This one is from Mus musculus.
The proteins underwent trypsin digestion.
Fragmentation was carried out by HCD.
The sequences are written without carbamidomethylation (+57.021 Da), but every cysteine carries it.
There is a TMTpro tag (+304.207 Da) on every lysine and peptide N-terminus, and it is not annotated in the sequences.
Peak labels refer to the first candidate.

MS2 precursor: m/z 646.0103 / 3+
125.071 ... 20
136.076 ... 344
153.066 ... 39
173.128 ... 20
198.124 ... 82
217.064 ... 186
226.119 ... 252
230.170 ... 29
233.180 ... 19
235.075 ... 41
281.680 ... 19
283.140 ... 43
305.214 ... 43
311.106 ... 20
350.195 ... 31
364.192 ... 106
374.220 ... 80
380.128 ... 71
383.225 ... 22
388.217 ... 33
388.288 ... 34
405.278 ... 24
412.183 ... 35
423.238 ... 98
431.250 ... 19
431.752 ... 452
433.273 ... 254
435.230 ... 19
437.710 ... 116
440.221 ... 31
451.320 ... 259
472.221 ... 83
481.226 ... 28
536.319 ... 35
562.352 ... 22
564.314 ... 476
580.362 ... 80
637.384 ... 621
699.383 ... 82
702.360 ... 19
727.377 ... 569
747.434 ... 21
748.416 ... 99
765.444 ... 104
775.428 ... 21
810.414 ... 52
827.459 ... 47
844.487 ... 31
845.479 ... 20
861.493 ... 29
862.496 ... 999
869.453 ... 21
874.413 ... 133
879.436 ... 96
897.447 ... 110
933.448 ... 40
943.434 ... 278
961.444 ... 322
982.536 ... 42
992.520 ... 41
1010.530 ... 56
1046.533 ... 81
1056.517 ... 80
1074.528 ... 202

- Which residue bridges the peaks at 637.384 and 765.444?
  They sit 128.060 apart, and that matches glutamine (Q) (residue mass 128.059).

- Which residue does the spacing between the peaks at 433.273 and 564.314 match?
  The two peaks differ by 131.041; this matches methionine (M), residue mass 131.040.

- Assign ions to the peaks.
  451.320 y1 +K; 580.362 y2 +E; 637.384 y3 +G; 765.444 y4 +Q; 383.225 y4^2+; 862.496 y5 +P; 431.752 y5^2+; 433.273 b1 +Q; 564.314 b2 +M; 727.377 b3 +Y; 874.413 b4 +M[+15.9949]; 961.444 b5 +S; 1074.528 b6 +L; 562.352 y2-H2O; 281.680 y2-H2O^2+; 747.434 y4-H2O; 748.416 y4-NH3; 374.220 y4-H2O^2+; 844.487 y5-H2O; 423.238 y5-NH3^2+; 810.414 b4-CH4SO; 897.447 b5-CH4SO; 943.434 b5-H2O; 1010.530 b6-CH4SO; 1056.517 b6-H2O; 405.278 a1; 536.319 a2; 699.383 a3; 933.448 a5; 1046.533 a6; 198.124 internal-PQ-CO; 217.064 internal-M[+15.9949]S-H2O; 226.119 internal-PQ; 235.075 internal-M[+15.9949]S; 283.140 internal-PQG; 311.106 internal-YM[+15.9949]; 412.183 internal-PQGE; 136.076 imm Y; 305.214 whole tag

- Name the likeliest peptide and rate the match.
  QMYM[+15.9949]SLPQGEK (99%)

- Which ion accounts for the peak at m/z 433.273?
  That peak, m/z 433.273, is b1: the first residue (Q), charge 1+.

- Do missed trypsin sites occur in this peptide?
  None were missed.

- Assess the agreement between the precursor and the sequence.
  Computed m/z 646.0103, giving 0.0 ppm error.